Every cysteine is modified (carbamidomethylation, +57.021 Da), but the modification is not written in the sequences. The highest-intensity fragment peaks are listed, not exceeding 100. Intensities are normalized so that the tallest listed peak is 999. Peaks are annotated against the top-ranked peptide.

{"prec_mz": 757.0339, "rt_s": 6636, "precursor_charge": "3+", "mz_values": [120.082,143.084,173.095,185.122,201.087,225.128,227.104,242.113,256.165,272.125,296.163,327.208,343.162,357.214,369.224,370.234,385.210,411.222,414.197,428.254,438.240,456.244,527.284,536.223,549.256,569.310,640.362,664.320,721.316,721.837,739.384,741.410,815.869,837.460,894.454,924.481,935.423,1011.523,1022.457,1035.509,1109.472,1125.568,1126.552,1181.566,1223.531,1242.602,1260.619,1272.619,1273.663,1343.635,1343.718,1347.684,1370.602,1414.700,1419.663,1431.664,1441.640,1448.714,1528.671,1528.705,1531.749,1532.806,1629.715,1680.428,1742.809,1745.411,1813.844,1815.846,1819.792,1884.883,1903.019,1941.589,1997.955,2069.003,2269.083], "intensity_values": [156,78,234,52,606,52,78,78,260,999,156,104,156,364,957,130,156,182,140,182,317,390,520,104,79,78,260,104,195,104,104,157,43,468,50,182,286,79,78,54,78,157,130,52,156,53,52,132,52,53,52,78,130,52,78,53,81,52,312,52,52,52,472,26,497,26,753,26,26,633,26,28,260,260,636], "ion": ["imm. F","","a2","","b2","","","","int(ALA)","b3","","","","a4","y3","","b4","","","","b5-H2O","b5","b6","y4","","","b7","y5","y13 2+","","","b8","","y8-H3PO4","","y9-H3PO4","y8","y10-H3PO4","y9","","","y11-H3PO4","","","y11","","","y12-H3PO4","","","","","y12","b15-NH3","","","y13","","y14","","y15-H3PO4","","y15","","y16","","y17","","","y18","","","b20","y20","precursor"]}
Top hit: AEALAALTSAFNSSPSSKS(+79.97)PPR (99%)
Error: +0.5 ppm | Explained intensity: 80% | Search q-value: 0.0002 | Observed mass: 2268.080 Da | Order taken from the database: A1-E2, N12-S13, P15-S17, P21-R22

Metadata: Sample species: Arabidopsis thaliana. Protease for the digest: trypsin. What were the spectra measured on? TripleTOF 5600.